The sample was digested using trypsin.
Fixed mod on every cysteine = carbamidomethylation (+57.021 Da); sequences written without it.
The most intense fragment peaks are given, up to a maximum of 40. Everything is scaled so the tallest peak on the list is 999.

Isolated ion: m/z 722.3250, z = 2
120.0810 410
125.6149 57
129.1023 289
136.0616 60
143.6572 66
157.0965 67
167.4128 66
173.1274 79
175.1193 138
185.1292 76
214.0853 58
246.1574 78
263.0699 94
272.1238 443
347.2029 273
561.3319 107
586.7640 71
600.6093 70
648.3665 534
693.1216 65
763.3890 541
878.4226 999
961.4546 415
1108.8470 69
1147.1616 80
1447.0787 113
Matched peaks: 175.1193 is y1, 246.1574 is y2, 347.2029 is y3, 561.3319 is y5, 648.3665 is y6, 763.3890 is y7, 878.4226 is y8, 586.7640 is y10^2, 157.0965 is b2, 272.1238 is b3, 961.4546 is y9-CH4SO, 129.1023 is a2, 263.0699 is M(ox)D internal, 120.0810 is imm F
Best match: VGDFM(ox)DDSTITAR
Estimated probability: 0.99
Modifications: oxidation on M5
Mass error: +0.5 ppm
Intensity explained: 84%
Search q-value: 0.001
Precursor neutral mass: 1442.635 Da